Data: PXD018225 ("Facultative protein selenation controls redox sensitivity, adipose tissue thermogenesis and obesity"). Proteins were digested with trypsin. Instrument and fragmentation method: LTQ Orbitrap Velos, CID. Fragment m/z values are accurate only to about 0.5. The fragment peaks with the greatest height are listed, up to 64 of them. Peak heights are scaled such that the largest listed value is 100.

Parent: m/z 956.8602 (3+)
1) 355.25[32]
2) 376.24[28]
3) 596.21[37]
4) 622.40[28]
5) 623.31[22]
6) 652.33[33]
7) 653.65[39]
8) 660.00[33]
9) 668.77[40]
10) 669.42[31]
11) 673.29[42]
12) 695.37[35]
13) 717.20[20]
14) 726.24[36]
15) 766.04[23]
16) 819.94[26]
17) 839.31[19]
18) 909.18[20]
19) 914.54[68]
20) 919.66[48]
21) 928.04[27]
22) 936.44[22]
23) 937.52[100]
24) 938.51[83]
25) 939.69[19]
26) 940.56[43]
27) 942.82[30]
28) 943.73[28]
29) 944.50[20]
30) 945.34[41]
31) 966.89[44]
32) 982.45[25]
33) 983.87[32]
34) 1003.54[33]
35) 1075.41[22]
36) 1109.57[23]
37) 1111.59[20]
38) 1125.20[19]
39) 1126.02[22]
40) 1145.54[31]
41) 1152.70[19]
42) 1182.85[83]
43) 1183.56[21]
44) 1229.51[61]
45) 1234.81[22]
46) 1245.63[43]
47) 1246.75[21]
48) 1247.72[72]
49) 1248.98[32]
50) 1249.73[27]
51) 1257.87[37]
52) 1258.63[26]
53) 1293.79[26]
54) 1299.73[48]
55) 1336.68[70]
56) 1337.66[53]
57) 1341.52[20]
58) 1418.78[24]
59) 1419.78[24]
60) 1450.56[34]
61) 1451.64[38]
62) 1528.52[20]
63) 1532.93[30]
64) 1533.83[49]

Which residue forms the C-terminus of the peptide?
Lysine (K).

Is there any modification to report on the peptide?
Yes. Modification(s): acetylation on the N-terminus, a TMT 6/10/11-plex tag on K8 and a TMT 6/10/11-plex tag on K23.

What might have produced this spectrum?
[Acetyl]-AGLAGPAK[TMT6plex]PSLALNPQEDSQFEK[TMT6plex]
Estimated probability: 0.99

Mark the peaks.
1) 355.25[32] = b4
2) 376.24[28] = y1
3) 596.21[37] = ?
4) 622.40[28] = ?
5) 623.31[22] = ?
6) 652.33[33] = y3
7) 653.65[39] = b12++
8) 660.00[33] = ?
9) 668.77[40] = y9++
10) 669.42[31] = ?
11) 673.29[42] = ?
12) 695.37[35] = ?
13) 717.20[20] = ?
14) 726.24[36] = ?
15) 766.04[23] = ?
16) 819.94[26] = y18+++
17) 839.31[19] = ?
18) 909.18[20] = y14-H2O++
19) 914.54[68] = ?
20) 919.66[48] = ?
21) 928.04[27] = ?
22) 936.44[22] = ?
23) 937.52[100] = b8
24) 938.51[83] = ?
25) 939.69[19] = ?
26) 940.56[43] = ?
27) 942.82[30] = ?
28) 943.73[28] = ?
29) 944.50[20] = ?
30) 945.34[41] = ?
31) 966.89[44] = y15++
32) 982.45[25] = y6
33) 983.87[32] = ?
34) 1003.54[33] = ?
35) 1075.41[22] = ?
36) 1109.57[23] = b20++
37) 1111.59[20] = y7
38) 1125.20[19] = ?
39) 1126.02[22] = ?
40) 1145.54[31] = y16++
41) 1152.70[19] = ?
42) 1182.85[83] = b21++
43) 1183.56[21] = ?
44) 1229.51[61] = y18++
45) 1234.81[22] = b11
46) 1245.63[43] = ?
47) 1246.75[21] = ?
48) 1247.72[72] = ?
49) 1248.98[32] = ?
50) 1249.73[27] = ?
51) 1257.87[37] = y19++
52) 1258.63[26] = ?
53) 1293.79[26] = ?
54) 1299.73[48] = ?
55) 1336.68[70] = y9
56) 1337.66[53] = y9 M+1
57) 1341.52[20] = ?
58) 1418.78[24] = b13
59) 1419.78[24] = b13 M+1
60) 1450.56[34] = y10
61) 1451.64[38] = y10 M+1
62) 1528.52[20] = ?
63) 1532.93[30] = b14
64) 1533.83[49] = ?

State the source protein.
MKI67 FHA domain-interacting nucleolar phosphoprotein (Nifk, Q91VE6), residues 2 to 24.